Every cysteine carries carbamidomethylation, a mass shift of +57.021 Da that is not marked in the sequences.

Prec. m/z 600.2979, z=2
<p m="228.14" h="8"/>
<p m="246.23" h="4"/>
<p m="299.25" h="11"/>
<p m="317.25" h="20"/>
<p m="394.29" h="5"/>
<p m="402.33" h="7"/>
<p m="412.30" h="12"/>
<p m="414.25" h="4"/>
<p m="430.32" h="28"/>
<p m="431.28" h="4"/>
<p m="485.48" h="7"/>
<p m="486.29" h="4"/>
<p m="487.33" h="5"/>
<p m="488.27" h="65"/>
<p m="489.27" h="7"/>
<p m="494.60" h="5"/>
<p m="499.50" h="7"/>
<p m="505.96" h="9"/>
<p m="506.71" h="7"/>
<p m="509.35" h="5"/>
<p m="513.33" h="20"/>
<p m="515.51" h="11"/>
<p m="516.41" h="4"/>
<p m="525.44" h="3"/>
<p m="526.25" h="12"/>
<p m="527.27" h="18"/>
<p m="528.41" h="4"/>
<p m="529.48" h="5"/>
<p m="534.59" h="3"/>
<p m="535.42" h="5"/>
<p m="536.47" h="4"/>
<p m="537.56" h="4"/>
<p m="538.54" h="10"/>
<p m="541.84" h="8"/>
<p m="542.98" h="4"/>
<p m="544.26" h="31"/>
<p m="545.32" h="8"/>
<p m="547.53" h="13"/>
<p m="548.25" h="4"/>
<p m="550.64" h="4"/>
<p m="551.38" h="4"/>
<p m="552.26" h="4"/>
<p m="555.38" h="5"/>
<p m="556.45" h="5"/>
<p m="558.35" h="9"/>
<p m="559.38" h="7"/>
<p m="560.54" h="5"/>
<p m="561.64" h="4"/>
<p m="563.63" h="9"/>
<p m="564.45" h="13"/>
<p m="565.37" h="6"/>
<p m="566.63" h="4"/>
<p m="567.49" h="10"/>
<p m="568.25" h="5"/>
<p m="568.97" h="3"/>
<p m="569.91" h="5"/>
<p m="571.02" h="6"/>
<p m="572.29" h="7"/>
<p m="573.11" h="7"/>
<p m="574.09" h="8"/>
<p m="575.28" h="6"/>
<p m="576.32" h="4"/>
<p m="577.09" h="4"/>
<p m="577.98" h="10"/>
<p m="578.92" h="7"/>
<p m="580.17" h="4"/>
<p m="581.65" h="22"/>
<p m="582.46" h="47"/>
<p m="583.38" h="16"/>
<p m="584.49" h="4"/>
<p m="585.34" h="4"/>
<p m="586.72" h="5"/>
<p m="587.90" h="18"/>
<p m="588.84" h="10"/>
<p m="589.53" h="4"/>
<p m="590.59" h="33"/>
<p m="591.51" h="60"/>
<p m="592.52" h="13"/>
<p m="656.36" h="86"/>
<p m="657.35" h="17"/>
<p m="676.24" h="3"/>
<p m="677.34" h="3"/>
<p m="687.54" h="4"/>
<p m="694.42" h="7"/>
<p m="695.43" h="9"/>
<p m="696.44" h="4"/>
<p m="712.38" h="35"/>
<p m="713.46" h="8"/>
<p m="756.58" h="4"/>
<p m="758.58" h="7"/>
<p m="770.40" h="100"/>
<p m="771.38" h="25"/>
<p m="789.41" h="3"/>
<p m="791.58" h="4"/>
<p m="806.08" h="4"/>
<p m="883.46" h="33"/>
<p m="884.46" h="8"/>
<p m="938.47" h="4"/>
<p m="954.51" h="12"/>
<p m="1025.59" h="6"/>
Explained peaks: b3-H2O at 228.14, b3 at 246.23, b4-H2O at 299.25, b4 at 317.25, a5 at 402.33, b5-H2O at 412.30, b5 at 430.32, b5 isotope at 431.28, y4 at 488.27, y4 isotope at 489.27, y10(2+) at 513.33, b6-H2O at 526.25, b6-NH3 at 527.27, b6-NH3 isotope at 528.41, b6 at 544.26, b6 isotope at 545.32, precursor-H2O(2+) at 591.51, y6 at 656.36, y6 isotope at 657.35, b8-H2O at 694.42, b8-NH3 at 695.43, b8-NH3 isotope at 696.44, b8 at 712.38, b8 isotope at 713.46, y7 at 770.40, y7 isotope at 771.38, y8 at 883.46, y8 isotope at 884.46, b10 at 938.47, y9 at 954.51, y10 at 1025.59
Best hit: SSAAINPAPEDK [0.99]
Mods: none
Chemical formula: C50H82N14O20
Calculated mass: 1198.5830 Da
Error: -1.4 ppm
Backbone bonds with an ion: 7 of 11
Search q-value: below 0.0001
Measured neutral mass: 1198.581 Da
Order not shown by the fragments: P7-A8, P9-E10, D11-K12

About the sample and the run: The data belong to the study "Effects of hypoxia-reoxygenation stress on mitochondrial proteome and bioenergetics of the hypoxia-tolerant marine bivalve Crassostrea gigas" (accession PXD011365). The sample derives from Magallana gigas. Experimental condition: material: gill mitochondria; extract: phosphoprotein-enriched mitochondrial proteins. Digestion of the proteins employed trypsin. Low-resolution MS/MS; allow 0.5 m/z on fragment masses.